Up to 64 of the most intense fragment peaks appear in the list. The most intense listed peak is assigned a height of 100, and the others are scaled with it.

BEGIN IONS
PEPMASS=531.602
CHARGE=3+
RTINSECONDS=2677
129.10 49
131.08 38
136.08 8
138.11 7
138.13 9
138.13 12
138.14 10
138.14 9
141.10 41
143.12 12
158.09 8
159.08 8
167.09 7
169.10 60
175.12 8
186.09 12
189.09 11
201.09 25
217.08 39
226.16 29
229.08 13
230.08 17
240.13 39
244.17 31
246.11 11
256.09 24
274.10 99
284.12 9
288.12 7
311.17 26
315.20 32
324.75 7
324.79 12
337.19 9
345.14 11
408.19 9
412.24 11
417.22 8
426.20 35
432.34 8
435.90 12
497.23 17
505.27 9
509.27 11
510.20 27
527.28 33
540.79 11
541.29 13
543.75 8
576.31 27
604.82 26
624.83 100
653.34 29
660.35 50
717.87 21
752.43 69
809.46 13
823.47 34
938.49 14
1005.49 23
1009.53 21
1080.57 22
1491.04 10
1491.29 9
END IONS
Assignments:
244.17,y2
315.20,y3
527.28,y5
752.43,y7
823.47,y8
412.24,y8++
938.49,y9
1009.53,y10
505.27,y10++
1080.57,y11
540.79,y11++
576.31,y12++
624.83,y13++
660.35,y14++
717.87,y15++
159.08,b1
274.10,b2
345.14,b3
129.10,y1-H2O
226.16,y2-H2O
509.27,y5-H2O
256.09,b2-H2O
131.08,a1
246.11,a2
141.10,int(AP-CO)
169.10,int(AP)
240.13,int(APA)
284.12,int(DAP)
311.17,int(APAA)
426.20,int(PAAAD)
497.23,int(PAAADA)
541.29,y11++ M+1
Top candidate: [Carbamidomethyl]-TDAPAAADAPKPDAPK
Estimated probability: 0.70
Other candidates: anything else, probability 0.30
Observed mass: 1591.784 Da

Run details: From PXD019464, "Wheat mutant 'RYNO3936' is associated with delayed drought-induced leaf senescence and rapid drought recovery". The sample analysed here came from Triticum aestivum. Leaf TCA/acetone protein extraction, reduction, MMTS alkylation, trypsin digestion, C18 stage-tip cleanup, iTRAQ labelling, LC-MS/MS on Orbitrap Fusion. The sample: material: leaf. Enzyme used for proteolysis: trypsin. Recorded on Orbitrap Fusion.